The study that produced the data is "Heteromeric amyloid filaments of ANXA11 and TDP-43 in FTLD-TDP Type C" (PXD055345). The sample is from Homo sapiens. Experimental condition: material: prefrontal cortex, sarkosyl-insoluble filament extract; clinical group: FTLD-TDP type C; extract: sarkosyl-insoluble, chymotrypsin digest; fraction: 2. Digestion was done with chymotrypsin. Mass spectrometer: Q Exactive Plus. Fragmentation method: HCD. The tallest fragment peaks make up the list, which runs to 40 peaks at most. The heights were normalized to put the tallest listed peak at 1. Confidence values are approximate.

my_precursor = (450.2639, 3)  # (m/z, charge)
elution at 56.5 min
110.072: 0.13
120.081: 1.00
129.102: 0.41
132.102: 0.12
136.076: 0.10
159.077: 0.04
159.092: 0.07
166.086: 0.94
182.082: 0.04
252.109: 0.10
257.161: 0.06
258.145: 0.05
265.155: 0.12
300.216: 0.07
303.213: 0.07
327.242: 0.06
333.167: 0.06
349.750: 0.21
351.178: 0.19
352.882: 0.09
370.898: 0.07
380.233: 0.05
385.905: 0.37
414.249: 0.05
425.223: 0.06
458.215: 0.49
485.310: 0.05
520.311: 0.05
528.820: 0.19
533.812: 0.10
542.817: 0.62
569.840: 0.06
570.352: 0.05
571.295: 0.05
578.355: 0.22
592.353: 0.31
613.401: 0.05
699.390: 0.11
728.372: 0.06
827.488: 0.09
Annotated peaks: 166.086 (y1) | 265.155 (y2) | 458.215 (b3) | 571.295 (b4) | 699.390 (b5) | 827.488 (b6) | 414.249 (b6²⁺) | 542.817 (b9²⁺) | 592.353 (b10²⁺) | 533.812 (b9-H2O²⁺) | 159.077 (int TG) | 258.145 (int TGV) | 485.310 (int DIKK) | 120.081 (immonium F) | 159.092 (immonium W)
Leading candidate: WRDIKKTGVVF (confidence 0.99)
Modified residues: none
Calculated mass: 1347.7663 Da
Mass error: +2.6 ppm
Backbone bonds with an ion: 6 of 10
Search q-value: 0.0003
Taxon: Homo sapiens
Order not shown by the fragments: W1-D3, T7-V9